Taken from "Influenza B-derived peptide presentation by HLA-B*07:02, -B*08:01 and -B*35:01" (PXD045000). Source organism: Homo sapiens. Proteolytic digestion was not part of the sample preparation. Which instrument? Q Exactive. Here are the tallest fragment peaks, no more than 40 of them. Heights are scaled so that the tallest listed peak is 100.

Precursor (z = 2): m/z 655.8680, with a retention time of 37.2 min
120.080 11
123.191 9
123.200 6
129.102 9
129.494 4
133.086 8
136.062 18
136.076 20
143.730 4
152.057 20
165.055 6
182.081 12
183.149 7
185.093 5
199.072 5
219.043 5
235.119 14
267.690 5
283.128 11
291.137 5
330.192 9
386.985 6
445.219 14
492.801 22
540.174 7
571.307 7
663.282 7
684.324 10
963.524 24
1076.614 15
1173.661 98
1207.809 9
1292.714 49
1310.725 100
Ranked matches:
  HPLPRVKAETY, 99%
PTMs: none; Theoretical neutral mass: 1309.7143 Da; Mass error: +5.5 ppm; Matched intensity: 54%
Labelled peaks:
120.080 11 none
123.191 9 none
123.200 6 none
129.102 9 none
129.494 4 none
133.086 8 none
136.062 18 none
136.076 20 immonium Y
143.730 4 none
152.057 20 none
165.055 6 none
182.081 12 y1+
183.149 7 none
185.093 5 none
199.072 5 none
219.043 5 none
235.119 14 b2+
267.690 5 none
283.128 11 y2+
291.137 5 none
330.192 9 b3-H2O+
386.985 6 none
445.219 14 none
492.801 22 none
540.174 7 none
571.307 7 none
663.282 7 none
684.324 10 none
963.524 24 y8+
1076.614 15 y9+
1173.661 98 y10+
1207.809 9 none
1292.714 49 none
1310.725 100 p+